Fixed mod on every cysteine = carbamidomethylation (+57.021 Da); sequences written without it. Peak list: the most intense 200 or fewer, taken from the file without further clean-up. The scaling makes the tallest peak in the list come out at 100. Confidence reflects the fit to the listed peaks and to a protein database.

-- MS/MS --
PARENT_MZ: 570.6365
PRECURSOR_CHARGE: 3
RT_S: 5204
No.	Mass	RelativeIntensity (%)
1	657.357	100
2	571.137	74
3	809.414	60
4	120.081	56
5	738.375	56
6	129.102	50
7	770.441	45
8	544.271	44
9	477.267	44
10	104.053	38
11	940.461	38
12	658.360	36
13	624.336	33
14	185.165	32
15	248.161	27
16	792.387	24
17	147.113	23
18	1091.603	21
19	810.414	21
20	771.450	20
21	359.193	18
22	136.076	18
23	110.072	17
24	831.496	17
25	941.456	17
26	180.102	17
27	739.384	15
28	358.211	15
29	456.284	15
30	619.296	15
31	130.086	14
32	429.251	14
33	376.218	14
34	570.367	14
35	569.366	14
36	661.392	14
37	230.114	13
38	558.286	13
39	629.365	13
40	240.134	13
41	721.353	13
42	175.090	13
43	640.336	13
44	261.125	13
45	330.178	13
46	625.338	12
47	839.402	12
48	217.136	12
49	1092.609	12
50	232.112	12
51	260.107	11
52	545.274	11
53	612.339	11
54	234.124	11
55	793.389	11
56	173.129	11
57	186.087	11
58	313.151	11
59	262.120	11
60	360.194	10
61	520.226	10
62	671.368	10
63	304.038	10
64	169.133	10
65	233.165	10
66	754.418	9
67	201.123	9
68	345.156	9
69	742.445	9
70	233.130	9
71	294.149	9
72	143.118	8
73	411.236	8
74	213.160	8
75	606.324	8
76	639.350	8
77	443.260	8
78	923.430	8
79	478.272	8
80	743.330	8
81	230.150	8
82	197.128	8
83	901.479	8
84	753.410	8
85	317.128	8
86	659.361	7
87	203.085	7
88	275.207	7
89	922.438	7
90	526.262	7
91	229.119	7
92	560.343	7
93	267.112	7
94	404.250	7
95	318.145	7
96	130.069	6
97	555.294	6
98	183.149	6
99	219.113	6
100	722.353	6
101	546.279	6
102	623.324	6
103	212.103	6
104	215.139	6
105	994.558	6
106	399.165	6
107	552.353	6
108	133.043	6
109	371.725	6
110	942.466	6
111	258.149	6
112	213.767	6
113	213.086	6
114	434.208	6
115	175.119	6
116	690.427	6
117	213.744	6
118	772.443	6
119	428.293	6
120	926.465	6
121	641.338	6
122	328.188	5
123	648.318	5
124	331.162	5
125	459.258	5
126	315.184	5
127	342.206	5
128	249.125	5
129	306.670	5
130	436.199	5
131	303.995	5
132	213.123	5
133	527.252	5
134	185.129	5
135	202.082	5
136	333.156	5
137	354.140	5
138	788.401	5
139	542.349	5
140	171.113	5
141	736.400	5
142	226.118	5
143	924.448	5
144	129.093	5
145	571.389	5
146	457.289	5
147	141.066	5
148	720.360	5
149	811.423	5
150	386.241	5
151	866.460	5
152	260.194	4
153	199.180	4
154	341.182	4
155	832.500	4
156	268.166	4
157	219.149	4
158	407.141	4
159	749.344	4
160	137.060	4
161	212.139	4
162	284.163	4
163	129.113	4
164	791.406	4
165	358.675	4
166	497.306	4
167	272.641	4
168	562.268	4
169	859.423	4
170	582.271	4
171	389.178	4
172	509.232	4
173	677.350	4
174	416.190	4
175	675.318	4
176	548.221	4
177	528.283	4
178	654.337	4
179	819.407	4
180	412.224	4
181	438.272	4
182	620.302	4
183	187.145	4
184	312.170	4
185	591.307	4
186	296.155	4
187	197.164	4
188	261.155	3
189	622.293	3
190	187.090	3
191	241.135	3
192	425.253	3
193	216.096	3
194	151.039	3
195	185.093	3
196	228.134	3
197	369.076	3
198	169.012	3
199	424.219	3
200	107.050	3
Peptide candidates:
1. SNKVDIIMANFTQTK	almost certain
Mods: none
Chemical formula: C74H124N20O24S
Mass error: +3.4 ppm
Share of listed intensity explained: 58%
Cleavages seen: 13 of 14
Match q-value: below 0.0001
Order not fixed by the main ion series: S1-N2
Fragment assignments:
ion	m/z
b6	657.357
y7	809.414
imm F	120.081
y6	738.375
y1-H2O	129.102
b7	770.441
b5	544.271
y4	477.267
imm M	104.053
y8	940.461
b6 isotope	658.360
y5	624.336
y2	248.161
y7-NH3	792.387
y1	147.113
y7 isotope	810.414
b7 isotope	771.450
y3-NH3	359.193
y8 isotope	941.456
y3-NH3++	180.102
y6 isotope	739.384
y3-H2O	358.211
int. KVDI	456.284
y1-NH3	130.086
b4	429.251
y3	376.218
int. TQ	230.114
a6	629.365
y6-NH3	721.353
int. MA-CO	175.090
b6-NH3	640.336
b3	330.178
y5 isotope	625.338
b5 isotope	545.274
int. NF-CO	234.124
y7-NH3 isotope	793.389
int. AN	186.087
b3-NH3	313.151
int. NF	262.120
y3-NH3 isotope	360.194
int. DI-CO	201.123
a7	742.445
b4-H2O	411.236
y5-H2O	606.324
b6-H2O	639.350
y8-NH3	923.430
y4 isotope	478.272
y2-H2O	230.150
b8	901.479
b7-NH3	753.410
int. MAN	317.128
b6 2nd isotope	659.361
int. MA	203.085
y8-H2O	922.438
b5-H2O	526.262
int. DI	229.119
y6-NH3 isotope	722.353
b5 2nd isotope	546.279
int. TQ-H2O	212.103
y8 2nd isotope	942.466
b6-NH3 isotope	641.338
int. VDI	328.188
int. TQT	331.162
y4-H2O	459.258
int. FT	249.125
b5-NH3	527.252
b2	202.082
int. ANF	333.156
int. KVDI isotope	457.289
y6-H2O	720.360
y7 2nd isotope	811.423
y7-H2O	791.406
b5++	272.641
b4-NH3	412.224
b3-H2O	312.170
int. AN isotope	187.090

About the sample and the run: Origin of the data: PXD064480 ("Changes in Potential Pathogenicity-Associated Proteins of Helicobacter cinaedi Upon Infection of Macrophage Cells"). The sample was taken from Helicobacter cinaedi CCUG 18818 = ATCC BAA-847. Sample conditions: strain: ATCC BAA-847. Peptides were produced with trypsin as the protease. Instrument used: Q Exactive HF.